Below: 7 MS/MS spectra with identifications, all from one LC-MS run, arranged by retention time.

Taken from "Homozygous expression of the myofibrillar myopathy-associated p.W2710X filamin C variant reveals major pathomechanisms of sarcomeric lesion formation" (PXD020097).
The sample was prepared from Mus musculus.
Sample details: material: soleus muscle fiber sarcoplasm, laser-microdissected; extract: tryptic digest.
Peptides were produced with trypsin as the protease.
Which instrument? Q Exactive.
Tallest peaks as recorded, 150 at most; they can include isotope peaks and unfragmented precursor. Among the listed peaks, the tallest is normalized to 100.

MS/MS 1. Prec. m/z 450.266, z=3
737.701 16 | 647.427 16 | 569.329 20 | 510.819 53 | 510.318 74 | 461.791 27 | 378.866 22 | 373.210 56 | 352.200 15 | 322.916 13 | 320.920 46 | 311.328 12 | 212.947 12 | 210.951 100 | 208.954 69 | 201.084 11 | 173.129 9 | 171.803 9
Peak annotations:
ion	m/z
y3 +PEK	373.210
y5 +PV	569.329
y8^2 +PKK	461.791
y9^2 +P	510.318
a2	173.129
int. PPKKPV	647.427
y9^2 isotope	510.819
Match: VTEPPKKPVPEK - 0.90

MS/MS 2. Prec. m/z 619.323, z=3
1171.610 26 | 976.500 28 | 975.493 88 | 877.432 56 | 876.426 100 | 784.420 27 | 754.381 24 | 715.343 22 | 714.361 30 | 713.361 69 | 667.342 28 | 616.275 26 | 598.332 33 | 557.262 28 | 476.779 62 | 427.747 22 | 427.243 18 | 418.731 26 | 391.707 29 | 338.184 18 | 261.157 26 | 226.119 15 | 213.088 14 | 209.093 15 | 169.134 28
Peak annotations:
ion	m/z
y2 +NK	261.157
y5 +THV	598.332
y6 +D	713.361
y7 +Y	876.426
y8 +V	975.493
y10 +PV	1171.610
b7^2	391.707
b6-H2O	667.342
int. PD	213.088
int. THV	338.184
int. PDSKE	557.262
y6 isotope	714.361
y7 isotope	877.432
y8 isotope	976.500
Match: KPDSKEPVVYDTHVNK - 0.90

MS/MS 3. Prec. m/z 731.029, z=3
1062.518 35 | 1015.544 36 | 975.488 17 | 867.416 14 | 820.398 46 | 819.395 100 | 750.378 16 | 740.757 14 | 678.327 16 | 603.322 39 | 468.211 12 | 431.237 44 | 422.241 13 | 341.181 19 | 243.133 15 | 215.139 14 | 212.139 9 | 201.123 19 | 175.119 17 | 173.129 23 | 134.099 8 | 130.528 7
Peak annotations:
ion	m/z
y1 +R	175.119
y4 +GAQ	431.237
y6 +TA	603.322
y8 +SE	819.395
y10 +GV	975.488
y11 +S	1062.518
y17^2	867.416
b2 +SL	201.123
b4-H2O	341.181
a2	173.129
y8 isotope	820.398
Match: SLASVPQQNGFSGVSETAGAQR - 0.90

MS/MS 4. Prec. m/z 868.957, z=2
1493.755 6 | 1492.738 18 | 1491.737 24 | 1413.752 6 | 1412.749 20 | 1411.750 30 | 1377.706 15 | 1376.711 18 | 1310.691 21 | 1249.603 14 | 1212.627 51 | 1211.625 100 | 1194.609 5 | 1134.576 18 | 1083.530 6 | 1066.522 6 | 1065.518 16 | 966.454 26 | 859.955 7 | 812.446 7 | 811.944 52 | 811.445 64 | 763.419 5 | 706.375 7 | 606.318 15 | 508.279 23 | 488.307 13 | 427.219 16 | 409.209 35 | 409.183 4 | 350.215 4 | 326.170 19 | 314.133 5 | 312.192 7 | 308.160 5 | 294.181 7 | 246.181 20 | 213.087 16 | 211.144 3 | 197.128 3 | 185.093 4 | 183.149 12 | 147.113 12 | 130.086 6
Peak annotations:
ion	m/z
y1 +K	147.113
y2 +V	246.181
y4 +LE	488.307
y10	1211.625
y10^2	606.318
y11 +V	1310.691
y12 +T	1411.750
y12^2	706.375
y14^2 +PI	811.445
b2 +DP	213.087
b3 +I	326.170
b4 +T	427.219
b10	1134.576
b11 +D	1249.603
b13 +LE	1491.737
y1-NH3	130.086
y10-NH3	1194.609
b3-H2O	308.160
b4-H2O	409.209
b5-H2O	508.279
a2	185.093
p-H2O^2	859.955
int. PI-CO	183.149
int. VP	197.128
int. PI	211.144
int. PIT-H2O	294.181
int. PIT	312.192
y14^2 isotope	811.944
y14^2 2nd isotope	812.446
y10 isotope	1212.627
y12 isotope	1412.749
y12 2nd isotope	1413.752
b13 isotope	1492.738
Match: DPITVPERPEDLEVK - 0.99

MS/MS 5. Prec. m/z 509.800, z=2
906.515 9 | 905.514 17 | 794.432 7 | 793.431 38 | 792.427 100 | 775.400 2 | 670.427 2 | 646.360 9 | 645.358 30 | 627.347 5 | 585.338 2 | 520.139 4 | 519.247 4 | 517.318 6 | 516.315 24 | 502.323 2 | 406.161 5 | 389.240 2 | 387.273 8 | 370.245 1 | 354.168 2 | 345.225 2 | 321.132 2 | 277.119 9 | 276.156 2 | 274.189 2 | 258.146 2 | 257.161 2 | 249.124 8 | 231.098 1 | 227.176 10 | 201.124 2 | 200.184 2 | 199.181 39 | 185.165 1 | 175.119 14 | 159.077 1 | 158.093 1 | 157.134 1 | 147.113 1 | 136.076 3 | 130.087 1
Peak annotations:
ion	m/z
y1 +R	175.119
y2 +V	274.189
y3 +L	387.273
y4 +E	516.315
y5 +E	645.358
y6 +F	792.427
y7 +L	905.514
b2 +LL	227.176
y1-NH3	158.093
y2-NH3	257.161
y3-NH3	370.245
y5-H2O	627.347
y6-NH3	775.400
a2	199.181
int. FE-CO	249.124
int. FE	277.119
int. FEE	406.161
int. LFEE	519.247
a2 isotope	200.184
y4 isotope	517.318
y5 isotope	646.360
y6 isotope	793.431
y6 2nd isotope	794.432
y7 isotope	906.515
Match: LLFEELVR - 0.99

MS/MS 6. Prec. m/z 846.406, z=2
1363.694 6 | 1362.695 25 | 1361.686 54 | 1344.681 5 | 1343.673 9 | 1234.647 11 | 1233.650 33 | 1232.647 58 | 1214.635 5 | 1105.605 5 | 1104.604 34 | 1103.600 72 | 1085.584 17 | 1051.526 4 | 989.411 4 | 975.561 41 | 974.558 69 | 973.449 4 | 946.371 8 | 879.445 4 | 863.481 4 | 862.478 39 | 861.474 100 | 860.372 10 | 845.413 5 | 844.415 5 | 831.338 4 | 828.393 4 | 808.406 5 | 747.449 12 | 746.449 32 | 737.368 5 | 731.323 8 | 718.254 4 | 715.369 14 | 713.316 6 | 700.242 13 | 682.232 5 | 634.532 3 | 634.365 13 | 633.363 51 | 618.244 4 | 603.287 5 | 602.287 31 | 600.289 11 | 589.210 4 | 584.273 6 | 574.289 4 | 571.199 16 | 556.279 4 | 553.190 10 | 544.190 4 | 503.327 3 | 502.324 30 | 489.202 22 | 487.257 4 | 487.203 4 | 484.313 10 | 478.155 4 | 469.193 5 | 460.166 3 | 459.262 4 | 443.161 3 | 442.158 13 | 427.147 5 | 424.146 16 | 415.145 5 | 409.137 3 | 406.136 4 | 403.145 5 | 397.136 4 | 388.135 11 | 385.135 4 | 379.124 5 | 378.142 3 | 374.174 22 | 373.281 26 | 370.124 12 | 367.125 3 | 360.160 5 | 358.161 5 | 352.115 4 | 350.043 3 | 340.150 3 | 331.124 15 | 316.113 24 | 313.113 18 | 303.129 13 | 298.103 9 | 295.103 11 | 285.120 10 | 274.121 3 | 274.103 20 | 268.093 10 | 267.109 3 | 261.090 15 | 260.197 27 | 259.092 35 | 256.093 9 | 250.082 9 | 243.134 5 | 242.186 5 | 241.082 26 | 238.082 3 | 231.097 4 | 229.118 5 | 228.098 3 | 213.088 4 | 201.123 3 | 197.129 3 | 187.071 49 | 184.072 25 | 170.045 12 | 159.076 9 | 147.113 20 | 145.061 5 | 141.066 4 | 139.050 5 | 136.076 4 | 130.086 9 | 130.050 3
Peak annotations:
ion	m/z
y1 +K	147.113
y2 +L	260.197
y3 +L	373.281
y4 +E	502.324
y5 +M	633.363
y6 +I	746.449
y7 +D	861.474
y8 +I	974.558
y9 +E	1103.600
y10 +E	1232.647
y11 +E	1361.686
b2 +GS	145.061
b4 +GE	331.124
b5 +E	460.166
b6 +E	589.210
b7 +E	718.254
b8 +I	831.338
b9 +D	946.371
y1-NH3	130.086
y2-H2O	242.186
y4-H2O	484.313
y9-H2O	1085.584
y10-H2O	1214.635
y11-H2O	1343.673
b3-H2O	184.072
b4-H2O	313.113
b5-H2O	442.158
b6-H2O	571.199
b7-H2O	700.242
a4	303.129
int. GE-CO	159.076
int. GE	187.071
int. ID-CO	201.123
int. ID	229.118
int. EE-CO	231.097
int. EE-H2O	241.082
int. EI	243.134
int. SGE-H2O	256.093
int. EE	259.092
int. ME	261.090
int. SGE	274.103
int. GEE-H2O	298.103
int. GEE	316.113
int. EID-H2O	340.150
int. EID	358.161
int. DIM	360.160
int. EEE-H2O	370.124
int. IME	374.174
int. EEE	388.135
int. SGEE	403.145
int. EEID	487.203
int. IMEL	487.257
int. DIME	489.202
b5-H2O isotope	443.161
y4 isotope	503.327
y5 isotope	634.365
y6 isotope	747.449
y7 isotope	862.478
y7 2nd isotope	863.481
y8 isotope	975.561
y9 isotope	1104.604
y9 2nd isotope	1105.605
y10 isotope	1233.650
y10 2nd isotope	1234.647
y11-H2O isotope	1344.681
y11 isotope	1362.695
y11 2nd isotope	1363.694
Match: GSGEEEEIDIMELLK - 0.99

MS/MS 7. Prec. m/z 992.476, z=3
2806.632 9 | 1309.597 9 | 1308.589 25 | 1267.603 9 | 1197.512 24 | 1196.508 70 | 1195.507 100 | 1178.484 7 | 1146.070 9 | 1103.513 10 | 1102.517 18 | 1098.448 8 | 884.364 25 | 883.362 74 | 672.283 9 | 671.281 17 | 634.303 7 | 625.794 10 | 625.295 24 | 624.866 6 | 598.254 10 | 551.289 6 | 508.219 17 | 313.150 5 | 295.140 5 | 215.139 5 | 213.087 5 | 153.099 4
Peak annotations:
ion	m/z
y4	508.219
y5 +Y	671.281
y7 +PD	883.362
y9 +SQ	1098.448
y10 +P	1195.507
y10^2	598.254
y11 +L	1308.589
b12	1267.603
y10-NH3	1178.484
b11-H2O	1102.517
int. PD	213.087
int. QSP-H2O	295.140
int. QSP	313.150
y5 isotope	672.283
y7 isotope	884.364
b11-H2O isotope	1103.513
y10 isotope	1196.508
y10 2nd isotope	1197.512
y11 isotope	1309.597
Match: VTATYNQSPASFLSSILPSQPDYC[+57.0215]NSK - 0.90